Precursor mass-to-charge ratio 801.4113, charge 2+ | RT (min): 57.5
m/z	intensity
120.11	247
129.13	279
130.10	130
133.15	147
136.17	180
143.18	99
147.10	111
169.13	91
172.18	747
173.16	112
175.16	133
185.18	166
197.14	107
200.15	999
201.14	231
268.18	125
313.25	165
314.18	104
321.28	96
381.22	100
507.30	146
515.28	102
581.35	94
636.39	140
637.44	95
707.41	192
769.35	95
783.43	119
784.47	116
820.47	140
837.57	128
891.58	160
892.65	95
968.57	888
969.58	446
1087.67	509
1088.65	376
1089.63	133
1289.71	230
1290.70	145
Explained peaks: 129.13 b1, 147.10 y1, 172.18 a2, 200.15 b2, 313.25 b3, 321.28 y3, 507.30 y4, 515.28 b5, 636.39 y5, 707.41 y6, 820.47 y7, 891.58 y8, 892.65 y8 iso1, 1087.67 y10, 1088.65 y10 iso1, 1289.71 y12, 1290.70 y12 iso1
Putative peptide: (cam)-AAISDPVALAEWSSK, favoured
Neutral mass: 1600.808 Da

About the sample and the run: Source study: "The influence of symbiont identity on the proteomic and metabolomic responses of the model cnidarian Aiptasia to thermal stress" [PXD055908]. Sample source (organism): Exaiptasia diaphana. Sample conditions: material: host tissue fraction (symbionts removed). The digesting enzyme was trypsin. Instrument = Orbitrap Fusion Lumos; fragmentation = HCD. Fragment tolerance: 0.5 m/z.